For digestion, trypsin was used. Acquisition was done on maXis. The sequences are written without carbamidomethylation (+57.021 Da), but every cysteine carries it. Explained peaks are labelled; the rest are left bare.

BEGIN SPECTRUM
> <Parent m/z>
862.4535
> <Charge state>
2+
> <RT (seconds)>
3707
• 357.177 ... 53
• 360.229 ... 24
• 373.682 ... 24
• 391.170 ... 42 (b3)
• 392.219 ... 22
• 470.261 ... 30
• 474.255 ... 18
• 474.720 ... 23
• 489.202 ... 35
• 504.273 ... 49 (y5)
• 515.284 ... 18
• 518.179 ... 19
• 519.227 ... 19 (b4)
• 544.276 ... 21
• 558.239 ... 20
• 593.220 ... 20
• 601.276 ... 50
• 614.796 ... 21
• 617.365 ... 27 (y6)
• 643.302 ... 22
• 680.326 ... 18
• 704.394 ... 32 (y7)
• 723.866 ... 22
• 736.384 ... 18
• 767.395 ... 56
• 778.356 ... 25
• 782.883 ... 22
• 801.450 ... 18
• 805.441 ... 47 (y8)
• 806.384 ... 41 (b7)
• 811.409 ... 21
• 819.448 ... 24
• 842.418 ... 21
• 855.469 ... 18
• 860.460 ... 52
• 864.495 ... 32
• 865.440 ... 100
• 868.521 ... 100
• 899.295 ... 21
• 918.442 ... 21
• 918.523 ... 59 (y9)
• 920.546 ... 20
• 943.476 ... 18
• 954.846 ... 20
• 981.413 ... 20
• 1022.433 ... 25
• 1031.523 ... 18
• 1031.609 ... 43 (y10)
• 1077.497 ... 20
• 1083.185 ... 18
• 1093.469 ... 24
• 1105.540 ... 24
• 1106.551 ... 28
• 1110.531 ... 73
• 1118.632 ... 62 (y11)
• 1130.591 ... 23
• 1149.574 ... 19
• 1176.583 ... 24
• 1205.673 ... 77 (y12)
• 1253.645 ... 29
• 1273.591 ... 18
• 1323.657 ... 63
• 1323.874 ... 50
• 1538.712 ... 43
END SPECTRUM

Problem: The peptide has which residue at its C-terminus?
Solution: Lysine (K).

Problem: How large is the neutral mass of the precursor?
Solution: Computed: 1722.892 Da. Method: (m/z − 1.00728) × 2.

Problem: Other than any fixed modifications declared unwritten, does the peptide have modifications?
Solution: No, nothing to report.

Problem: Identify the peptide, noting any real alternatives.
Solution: GWFQSSLLTSIATQGK [99%]